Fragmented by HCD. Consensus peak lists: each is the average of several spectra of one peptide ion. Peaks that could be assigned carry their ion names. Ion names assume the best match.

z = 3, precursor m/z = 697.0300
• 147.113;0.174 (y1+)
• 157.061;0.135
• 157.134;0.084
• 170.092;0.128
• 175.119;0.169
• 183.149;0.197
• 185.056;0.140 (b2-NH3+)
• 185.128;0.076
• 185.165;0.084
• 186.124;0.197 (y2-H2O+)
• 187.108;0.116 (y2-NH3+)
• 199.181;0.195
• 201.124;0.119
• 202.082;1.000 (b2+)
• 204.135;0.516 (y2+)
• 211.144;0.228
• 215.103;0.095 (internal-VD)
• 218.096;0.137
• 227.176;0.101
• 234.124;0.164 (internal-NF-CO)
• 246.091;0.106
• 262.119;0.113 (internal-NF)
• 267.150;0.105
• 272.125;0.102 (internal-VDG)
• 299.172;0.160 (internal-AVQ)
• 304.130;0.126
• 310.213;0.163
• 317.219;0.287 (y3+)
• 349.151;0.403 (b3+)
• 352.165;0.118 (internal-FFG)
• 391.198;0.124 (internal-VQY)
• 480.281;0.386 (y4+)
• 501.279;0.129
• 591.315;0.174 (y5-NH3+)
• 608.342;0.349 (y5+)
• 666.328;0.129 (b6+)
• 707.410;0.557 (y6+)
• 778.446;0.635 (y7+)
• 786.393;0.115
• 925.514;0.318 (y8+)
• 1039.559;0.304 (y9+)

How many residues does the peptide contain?
Its length is 19 residues.

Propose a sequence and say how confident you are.
SNFFGLVDGLNFAVQYLGK
ID confidence: near certain
Also possible: none in contention

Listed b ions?
b2, b3 and b6.

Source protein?
Outer membrane porin F (ompF, P02931), residues 164 to 182.

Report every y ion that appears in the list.
y1, y2, y3, y4, y5, y6, y7, y8 and y9.